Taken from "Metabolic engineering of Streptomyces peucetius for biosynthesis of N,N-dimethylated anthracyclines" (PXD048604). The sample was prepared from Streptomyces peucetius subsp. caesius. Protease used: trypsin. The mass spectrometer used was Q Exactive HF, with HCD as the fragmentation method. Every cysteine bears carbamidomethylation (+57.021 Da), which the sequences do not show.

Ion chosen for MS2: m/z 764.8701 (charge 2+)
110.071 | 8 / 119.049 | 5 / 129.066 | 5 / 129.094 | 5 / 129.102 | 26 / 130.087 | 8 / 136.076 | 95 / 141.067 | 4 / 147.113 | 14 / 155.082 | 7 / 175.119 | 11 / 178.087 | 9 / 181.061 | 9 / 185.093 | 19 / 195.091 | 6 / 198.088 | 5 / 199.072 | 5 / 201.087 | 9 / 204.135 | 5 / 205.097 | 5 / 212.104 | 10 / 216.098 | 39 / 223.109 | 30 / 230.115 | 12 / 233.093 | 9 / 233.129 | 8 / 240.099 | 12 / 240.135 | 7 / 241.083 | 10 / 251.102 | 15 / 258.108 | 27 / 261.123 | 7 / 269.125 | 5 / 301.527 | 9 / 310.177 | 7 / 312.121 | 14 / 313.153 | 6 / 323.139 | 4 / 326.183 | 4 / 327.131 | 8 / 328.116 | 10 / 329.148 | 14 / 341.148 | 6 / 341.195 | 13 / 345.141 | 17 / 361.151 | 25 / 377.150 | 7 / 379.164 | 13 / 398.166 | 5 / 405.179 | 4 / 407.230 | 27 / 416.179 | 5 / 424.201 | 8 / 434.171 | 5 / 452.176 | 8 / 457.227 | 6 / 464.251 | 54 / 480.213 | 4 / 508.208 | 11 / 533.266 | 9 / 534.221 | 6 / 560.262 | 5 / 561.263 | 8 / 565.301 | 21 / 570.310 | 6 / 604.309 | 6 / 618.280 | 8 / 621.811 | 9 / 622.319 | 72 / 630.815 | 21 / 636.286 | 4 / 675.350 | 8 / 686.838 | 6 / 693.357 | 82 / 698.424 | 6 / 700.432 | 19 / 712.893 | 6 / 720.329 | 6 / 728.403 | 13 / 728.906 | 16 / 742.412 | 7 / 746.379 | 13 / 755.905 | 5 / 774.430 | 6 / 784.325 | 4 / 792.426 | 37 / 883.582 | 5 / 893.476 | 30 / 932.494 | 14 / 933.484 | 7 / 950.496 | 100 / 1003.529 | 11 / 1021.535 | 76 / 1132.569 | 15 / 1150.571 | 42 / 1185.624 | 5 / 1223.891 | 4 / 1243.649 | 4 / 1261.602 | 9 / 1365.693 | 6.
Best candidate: YSQEAGTVAGTGPYK
Confidence in the match: 0.99
PTMs: none
Elemental formula: C67H101N17O24
Precursor error: +3.3 ppm
Explained intensity: 72%
Cleavages seen: 13 of 14
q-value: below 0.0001
From protein: ABC transporter substrate-binding protein (OGH68_25845, A0ABY6IC16)
Residues: 223-237
Protein's organism: Streptomyces peucetius
Neutral mass: 1527.726 Da
Residues the ladder does not order: Y1-S2
Ions assigned: 950.496 = y10; 136.076 = Imm-Y; 693.357 = y7; 1021.535 = y11; 622.319 = y6; 464.251 = y4; 1150.571 = y12; 216.098 = internal SQ; 792.426 = y8; 893.476 = y9; 223.109 = a2; 258.108 = internal QE; 407.230 = y3; 129.102 = y1-H2O; 361.151 = b3-H2O; 630.815 = y13-H2O 2+; 565.301 = y5; 345.141 = internal SQE; 251.102 = b2; 1132.569 = y12-H2O; 329.148 = internal QEA; 932.494 = y10-H2O; 147.113 = y1; 379.164 = b3; 230.115 = internal AGT; 240.099 = internal QE-H2O; 508.208 = b4; 1003.529 = y11-H2O; 212.104 = internal AGT-H2O; 1261.602 = y13-NH3; 233.093 = b2-H2O; 201.087 = internal EA; 233.129 = internal PY-CO; 675.350 = y7-H2O; 327.131 = internal SQE-H2O; 130.087 = y1-NH3; 310.177 = y2; 261.123 = internal PY; 155.082 = internal GP; 313.153 = internal GTGP; 604.309 = y6-H2O; 198.088 = internal SQ-H2O; 129.066 = internal AG; 416.179 = internal SQEA; 480.213 = a4